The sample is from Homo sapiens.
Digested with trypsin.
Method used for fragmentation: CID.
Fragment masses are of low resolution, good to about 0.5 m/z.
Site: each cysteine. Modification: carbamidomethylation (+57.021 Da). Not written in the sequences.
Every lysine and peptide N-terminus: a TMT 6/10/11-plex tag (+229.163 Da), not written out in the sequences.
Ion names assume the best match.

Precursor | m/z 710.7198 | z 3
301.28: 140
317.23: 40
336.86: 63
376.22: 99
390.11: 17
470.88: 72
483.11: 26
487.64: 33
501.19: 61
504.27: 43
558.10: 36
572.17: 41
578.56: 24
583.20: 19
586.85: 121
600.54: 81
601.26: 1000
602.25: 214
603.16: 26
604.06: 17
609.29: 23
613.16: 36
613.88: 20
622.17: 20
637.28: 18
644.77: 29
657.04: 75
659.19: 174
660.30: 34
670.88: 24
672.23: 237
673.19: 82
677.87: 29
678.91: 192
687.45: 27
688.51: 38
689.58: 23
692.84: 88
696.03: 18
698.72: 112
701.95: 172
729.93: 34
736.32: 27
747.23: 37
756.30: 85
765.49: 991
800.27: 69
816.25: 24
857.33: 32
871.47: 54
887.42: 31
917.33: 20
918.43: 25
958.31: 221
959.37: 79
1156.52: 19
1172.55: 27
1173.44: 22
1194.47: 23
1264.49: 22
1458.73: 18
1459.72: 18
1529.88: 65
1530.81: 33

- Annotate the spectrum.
  y_1 +K (376.22), y_2 +Q (504.27), y_3 +P (601.26), y_3++ (301.28), y_4 +A (672.23), y_5 +Q (800.27), y_6 +S (887.42), y_7++ +S (487.64), y_9 +PT (1172.55), y_9++ (586.85), y_12++ +PTT (736.32), b_1 +S (317.23), b_4 +PGS (558.10), b_5 +T (659.19), b_6 +P (756.30), b_7 +T (857.33), b_8 +T (958.31), b_10 +PT (1156.52), b_11++ +S (622.17), b_13 +SQ (1458.73), b_13++ (729.93), b_14++ +A (765.49), y_3-H2O (583.20), y_11-H2O++ (678.91), b_11-H2O++ (613.16), y_3 13C (602.25), b_5 13C (660.30), y_4 13C (673.19), b_8 13C (959.37), y_9 13C (1173.44), b_13 13C (1459.72)

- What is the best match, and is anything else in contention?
  SPGSTPTTPTSSQAPQK
Match confidence: 0.99

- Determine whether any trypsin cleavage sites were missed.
  There are none.

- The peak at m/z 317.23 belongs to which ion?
  The annotation at m/z 317.23 is b_1, which stands for the first residue (S), charge 1+.

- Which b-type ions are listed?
  b1, b4, b5, b6, b7, b8, b10, b11, b13 and b14.

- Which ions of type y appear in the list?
  y1, y2, y3, y4, y5, y6, y7, y9 and y12.